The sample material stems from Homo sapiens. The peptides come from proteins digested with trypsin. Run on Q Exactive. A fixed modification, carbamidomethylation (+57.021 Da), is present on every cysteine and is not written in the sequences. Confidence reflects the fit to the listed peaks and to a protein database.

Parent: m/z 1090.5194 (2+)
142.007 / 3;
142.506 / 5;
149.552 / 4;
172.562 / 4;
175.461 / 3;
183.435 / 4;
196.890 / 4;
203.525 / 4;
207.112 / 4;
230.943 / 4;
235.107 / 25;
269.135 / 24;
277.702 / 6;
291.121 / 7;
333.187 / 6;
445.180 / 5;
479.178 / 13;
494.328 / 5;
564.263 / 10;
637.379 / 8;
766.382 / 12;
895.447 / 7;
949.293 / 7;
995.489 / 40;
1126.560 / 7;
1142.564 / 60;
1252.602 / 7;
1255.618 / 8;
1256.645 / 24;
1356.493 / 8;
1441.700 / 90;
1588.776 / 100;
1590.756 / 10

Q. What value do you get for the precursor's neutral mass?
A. The value is 2179.024 Da, the product of (m/z − 1.00728) and 2.

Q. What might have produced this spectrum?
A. YAEDIFGELFTQANTFASR
ID confidence: near certain, 99%

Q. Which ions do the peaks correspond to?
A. a2 at 207.11, b2 at 235.11, y3 at 333.19, b4 at 479.18, y7 at 766.38, y9 at 995.49, y10 at 1142.56, y13 at 1441.70, y14 at 1588.78

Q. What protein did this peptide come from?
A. Actin-binding protein WASF2 (WASF2, Q9Y6W5), residues 46 to 64.